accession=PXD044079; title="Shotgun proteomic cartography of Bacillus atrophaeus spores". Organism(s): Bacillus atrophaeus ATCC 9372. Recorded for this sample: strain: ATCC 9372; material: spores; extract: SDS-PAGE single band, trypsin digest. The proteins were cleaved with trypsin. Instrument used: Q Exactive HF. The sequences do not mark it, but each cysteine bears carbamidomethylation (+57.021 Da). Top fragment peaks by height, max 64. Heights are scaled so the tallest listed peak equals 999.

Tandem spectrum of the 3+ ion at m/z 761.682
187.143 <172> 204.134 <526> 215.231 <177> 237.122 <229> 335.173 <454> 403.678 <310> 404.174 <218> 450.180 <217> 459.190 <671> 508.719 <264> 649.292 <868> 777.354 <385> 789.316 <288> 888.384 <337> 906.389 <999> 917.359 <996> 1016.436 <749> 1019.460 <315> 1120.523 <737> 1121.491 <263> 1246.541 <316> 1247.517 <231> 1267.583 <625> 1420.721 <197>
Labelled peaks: 204.134 is y2; 237.122 is a2; 335.173 is y3; 450.180 is b8-H2O++; 459.190 is b4; 508.719 is b9++; 649.292 is y6; 777.354 is y7; 789.316 is b7; 888.384 is y8-H2O; 906.389 is y8; 917.359 is b8; 1016.436 is b9; 1019.460 is y9; 1120.523 is y10; 1246.541 is b11-H2O; 1247.517 is b11-NH3; 1267.583 is y11
First choice: TYGHSDQQVFTIEQGQEMGK
Confidence: 99%
Mods: none | Elemental formula: C97H147N27O35S | Theoretical neutral mass: 2282.0274 Da | Intensity explained: 87% | Backbone bonds with an ion: 11 of 19 | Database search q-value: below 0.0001 | Protein's organism: Bacillus atrophaeus | Observed mass: 2282.024 Da | Residues the ladder does not order: T1-H4, S5-Q7, G15-E17, G19-K20